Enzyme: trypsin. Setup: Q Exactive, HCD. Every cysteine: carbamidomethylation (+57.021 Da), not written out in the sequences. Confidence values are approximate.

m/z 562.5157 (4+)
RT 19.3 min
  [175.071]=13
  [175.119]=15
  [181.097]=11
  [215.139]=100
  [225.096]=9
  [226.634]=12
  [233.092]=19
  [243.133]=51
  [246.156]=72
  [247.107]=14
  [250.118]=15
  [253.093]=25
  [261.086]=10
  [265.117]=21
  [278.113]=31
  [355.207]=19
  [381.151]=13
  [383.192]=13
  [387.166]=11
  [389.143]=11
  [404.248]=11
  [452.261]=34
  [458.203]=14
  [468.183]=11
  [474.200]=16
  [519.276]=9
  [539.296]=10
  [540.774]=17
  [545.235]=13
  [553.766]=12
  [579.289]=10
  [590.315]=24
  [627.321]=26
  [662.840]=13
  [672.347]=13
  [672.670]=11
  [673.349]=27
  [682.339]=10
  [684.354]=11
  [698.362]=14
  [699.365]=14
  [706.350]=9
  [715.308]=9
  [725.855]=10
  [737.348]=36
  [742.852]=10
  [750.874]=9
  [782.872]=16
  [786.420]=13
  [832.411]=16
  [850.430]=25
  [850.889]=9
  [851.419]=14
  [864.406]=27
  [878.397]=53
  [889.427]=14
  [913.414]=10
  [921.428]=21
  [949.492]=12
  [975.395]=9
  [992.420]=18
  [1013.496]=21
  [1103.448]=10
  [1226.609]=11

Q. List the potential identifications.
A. LEYNYNSHNVYIM(ox)ADKQ(deam)K - fairly high

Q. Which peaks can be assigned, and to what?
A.
y(3): 404.25
y(4): 519.28
y(5): 590.32
y(6): 737.35
y(7): 850.43
y(8): 1013.50
y(10): 1226.61
y(11)++: 682.34
y(12)++: 725.86
y(13)++: 782.87
y(14)++: 864.41
y(15)++: 921.43
b(2): 243.13
y(6)-CH4SO: 673.35
y(8)-CH4SO: 949.49
y(13)-CH4SO++: 750.87
y(14)-CH4SO++: 832.41
y(15)-CH4SO++: 889.43
a(2): 215.14